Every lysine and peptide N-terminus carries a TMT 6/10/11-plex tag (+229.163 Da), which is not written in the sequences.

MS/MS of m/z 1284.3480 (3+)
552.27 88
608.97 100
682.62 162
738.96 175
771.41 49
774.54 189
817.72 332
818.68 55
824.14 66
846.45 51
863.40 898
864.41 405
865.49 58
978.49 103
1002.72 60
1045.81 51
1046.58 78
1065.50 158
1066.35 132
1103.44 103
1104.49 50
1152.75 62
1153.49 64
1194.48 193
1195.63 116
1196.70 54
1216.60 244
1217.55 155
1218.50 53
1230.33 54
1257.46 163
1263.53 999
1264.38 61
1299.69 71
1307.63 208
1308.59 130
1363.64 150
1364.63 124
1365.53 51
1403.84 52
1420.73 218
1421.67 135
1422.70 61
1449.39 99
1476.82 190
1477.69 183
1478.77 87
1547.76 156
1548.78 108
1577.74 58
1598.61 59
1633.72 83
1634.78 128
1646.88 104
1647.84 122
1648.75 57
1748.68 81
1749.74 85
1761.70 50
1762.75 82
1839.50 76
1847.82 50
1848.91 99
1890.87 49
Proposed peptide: ALLENM[Oxidation]EGLFLAVDEIVDGGVILESDPQQVVHR (secure, 99%)
Mods: oxidation on M6
Molecular formula: C167[13C]4H277N42[15N]O55S
Bond coverage: 17 of 32
Observed mass: 3850.022 Da
Order not shown by the fragments: A1-E7, V17-D18, G19-V21, P27-R33
Annotation: b8²⁺ at 552.27, b9²⁺ at 608.97, b11²⁺ at 738.96, b12²⁺ at 774.54, y15²⁺ at 817.72, y7-NH3 at 846.45, y7 at 863.40, y7 M+1 at 864.41, y8 at 978.49, b16²⁺ at 1002.72, y19²⁺ at 1045.81, b7 at 1046.58, y9 at 1065.50, y9 M+1 at 1066.35, b8 or y20²⁺ at 1103.44, y21²⁺ at 1152.75, y10 at 1194.48, y10 M+1 at 1195.63, b9 at 1216.60, b9 M+1 at 1217.55, b22-H2O²⁺ at 1263.53, y11 at 1307.63, y11 M+1 at 1308.59, b10 at 1363.64, b10 M+1 at 1364.63, y12 at 1420.73, y12 M+1 at 1421.67, b11 at 1476.82, b11 M+1 at 1477.69, b12 at 1547.76, b12 M+1 at 1548.78, y15 at 1633.72, b13 at 1646.88, b13 M+1 at 1647.84, y17 at 1847.82, b15 at 1890.87

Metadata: Derived from Homo sapiens. The enzyme used for digestion was trypsin. Recorded with CID fragmentation (instrument: Orbitrap Fusion Lumos). Low-resolution MS/MS; allow 0.5 m/z on fragment masses.